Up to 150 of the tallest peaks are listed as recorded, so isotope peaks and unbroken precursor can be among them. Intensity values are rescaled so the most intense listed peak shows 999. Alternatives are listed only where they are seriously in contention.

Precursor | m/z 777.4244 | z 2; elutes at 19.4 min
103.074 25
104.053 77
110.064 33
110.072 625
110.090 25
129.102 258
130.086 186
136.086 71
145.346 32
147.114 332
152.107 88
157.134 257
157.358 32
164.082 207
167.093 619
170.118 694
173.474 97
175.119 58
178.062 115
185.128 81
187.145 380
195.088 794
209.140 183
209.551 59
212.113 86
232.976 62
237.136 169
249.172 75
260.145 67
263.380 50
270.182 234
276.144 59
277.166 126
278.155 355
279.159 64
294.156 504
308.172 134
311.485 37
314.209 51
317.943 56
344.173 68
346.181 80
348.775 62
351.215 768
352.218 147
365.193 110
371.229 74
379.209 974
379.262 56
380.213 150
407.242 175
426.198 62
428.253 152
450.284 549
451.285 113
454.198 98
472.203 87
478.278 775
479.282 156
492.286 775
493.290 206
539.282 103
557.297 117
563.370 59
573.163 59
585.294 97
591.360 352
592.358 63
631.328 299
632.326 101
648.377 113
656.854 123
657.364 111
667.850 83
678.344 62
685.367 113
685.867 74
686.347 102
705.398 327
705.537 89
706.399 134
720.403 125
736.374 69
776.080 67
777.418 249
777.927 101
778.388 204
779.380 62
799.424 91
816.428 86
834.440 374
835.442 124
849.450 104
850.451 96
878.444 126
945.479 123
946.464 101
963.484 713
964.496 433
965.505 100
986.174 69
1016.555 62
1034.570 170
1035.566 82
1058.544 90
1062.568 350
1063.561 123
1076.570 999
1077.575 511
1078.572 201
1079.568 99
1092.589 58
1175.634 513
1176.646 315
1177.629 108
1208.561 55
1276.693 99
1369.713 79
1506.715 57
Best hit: AIGHVIEEGGVK(hib)MK
Confidence: highly likely, 90%
Mods: hydroxyisobutyrylation on K12 | Theoretical neutral mass: 1552.8283 Da | Matched intensity: 75% | Backbone bonds with an ion: 12 of 13 | Source protein: Neuronal-specific septin-3 (Septin3, Q9Z1S5) | Precursor neutral mass: 1552.834 Da | Order not shown by the fragments: A1-I2
Fragment assignments: immonium M = 104.05; immonium H = 110.07; y1-18 = 129.10; y1-17 = 130.09; y1 = 147.11; a2 = 157.13; int(GH-28) = 167.09; b2 = 185.13; int(GH) = 195.09; int(HV-28) = 209.14; int(HV) = 237.14; y2-18 = 260.15; y2 = 278.16; y2 M+1 = 279.16; int(GHV) = 294.16; int(IGH) = 308.17; int(VK(hib)) = 314.21; int(K(hib)M) = 346.18; a4 = 351.22; a4 M+1 = 352.22; int(GVK(hib)) = 371.23; b4 = 379.21; b4 M+1 = 380.21; int(IGHV) = 407.24; int(GGVK(hib)) = 428.25; a5 = 450.28; a5 M+1 = 451.29; b5 = 478.28; b5 M+1 = 479.28; y3 = 492.29; y3 M+1 = 493.29; a6 = 563.37; b6 = 591.36; b6 M+1 = 592.36; y5 = 648.38; y11(2+) = 656.85; y12(2+) = 685.37; y12(2+) M+1 = 685.87; y6 = 705.40; y6 M+1 = 706.40; b7 = 720.40; parent(2+) = 777.42; y7-18 = 816.43; y7 = 834.44; y7 M+1 = 835.44; b8 = 849.45; b8 M+1 = 850.45; b10-18 = 945.48; y8-17 = 946.46; b10 = 963.48; b10 M+1 = 964.50; b10 M+2 = 965.51; a11 = 1034.57; a11 M+1 = 1035.57; y9-18 = 1058.54; b11 = 1062.57; y9 = 1076.57; y9 M+1 = 1077.58; y9 M+2 = 1078.57; y9 M+3 = 1079.57; y10 = 1175.63; y10 M+1 = 1176.65; b12 = 1276.69; y12 = 1369.71

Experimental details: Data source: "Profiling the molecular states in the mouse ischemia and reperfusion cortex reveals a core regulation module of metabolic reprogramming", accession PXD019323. The sample analysed here came from Mus musculus. Protein digestion was performed with trypsin. How were the spectra acquired? On Q Exactive Plus, using HCD.